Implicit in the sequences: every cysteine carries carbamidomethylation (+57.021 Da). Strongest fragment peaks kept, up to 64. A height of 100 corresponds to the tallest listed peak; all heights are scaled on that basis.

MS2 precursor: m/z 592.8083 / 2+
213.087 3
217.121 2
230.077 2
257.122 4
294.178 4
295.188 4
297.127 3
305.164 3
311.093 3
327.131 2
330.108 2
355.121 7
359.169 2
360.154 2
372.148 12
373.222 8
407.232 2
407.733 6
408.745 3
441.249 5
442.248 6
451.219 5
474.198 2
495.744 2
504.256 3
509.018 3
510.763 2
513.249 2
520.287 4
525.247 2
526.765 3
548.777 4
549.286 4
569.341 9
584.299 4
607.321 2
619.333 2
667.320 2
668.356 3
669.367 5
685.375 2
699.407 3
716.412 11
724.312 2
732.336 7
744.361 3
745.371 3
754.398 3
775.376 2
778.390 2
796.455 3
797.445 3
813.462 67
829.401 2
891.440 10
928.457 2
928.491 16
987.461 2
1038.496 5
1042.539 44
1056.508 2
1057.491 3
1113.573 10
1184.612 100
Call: AANDPFKFFK, high
Modifications: none; Calculated monoisotopic mass: 1183.6026 Da; Mass error: -0.5 ppm; Intensity explained: 54%; Backbone bonds with an ion: 9 of 9; Organism: Flavobacterium johnsoniae; Precursor neutral mass: 1183.602 Da; Order taken from the database: none
Interpreted peaks: {"213.087": "DP internal", "230.077": "ND internal", "257.122": "b3", "294.178": "y2", "327.131": "NDP internal", "355.121": "b4-17", "360.154": "DPF internal", "372.148": "b4", "373.222": "PFK internal", "407.232": "y6^2", "441.249": "y3", "474.198": "NDPF internal", "513.249": "y8-17^2", "520.287": "PFKF internal", "548.777": "y9-17^2", "569.341": "y4", "584.299": "prec-17^2", "716.412": "y5", "744.361": "b7", "796.455": "y6-17", "813.462": "y6", "891.440": "b8", "928.491": "y7", "1038.496": "b9", "1042.539": "y8", "1113.573": "y9"}

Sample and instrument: Sample species: Flavobacterium johnsoniae. The sample: medium: CYE medium. The proteins had been digested by trypsin. The peptides were measured on timsTOF Pro.